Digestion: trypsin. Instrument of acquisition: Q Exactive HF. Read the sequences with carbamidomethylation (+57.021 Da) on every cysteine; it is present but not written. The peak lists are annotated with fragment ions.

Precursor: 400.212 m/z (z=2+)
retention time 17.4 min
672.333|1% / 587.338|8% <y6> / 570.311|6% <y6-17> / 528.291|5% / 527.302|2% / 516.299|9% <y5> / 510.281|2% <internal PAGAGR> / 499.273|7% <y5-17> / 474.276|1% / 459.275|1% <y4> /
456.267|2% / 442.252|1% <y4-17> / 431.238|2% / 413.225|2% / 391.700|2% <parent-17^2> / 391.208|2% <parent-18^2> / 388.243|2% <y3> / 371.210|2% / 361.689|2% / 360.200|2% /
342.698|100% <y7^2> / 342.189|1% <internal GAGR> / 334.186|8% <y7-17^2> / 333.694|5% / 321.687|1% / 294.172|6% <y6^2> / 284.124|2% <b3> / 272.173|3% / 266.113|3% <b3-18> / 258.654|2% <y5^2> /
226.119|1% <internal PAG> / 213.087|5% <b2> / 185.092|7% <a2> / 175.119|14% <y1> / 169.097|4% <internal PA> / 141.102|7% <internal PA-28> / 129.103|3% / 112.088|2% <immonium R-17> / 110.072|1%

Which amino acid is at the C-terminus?
R = arginine.

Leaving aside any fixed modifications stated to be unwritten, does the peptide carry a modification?
Modifications to report: none.

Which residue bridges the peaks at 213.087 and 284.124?
They sit 71.037 apart, and that matches alanine (A) (residue mass 71.037).

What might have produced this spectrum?
DPAGAGRR (99%)

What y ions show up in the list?
y1, y3, y4, y5, y6 and y7.

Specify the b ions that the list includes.
b2 and b3.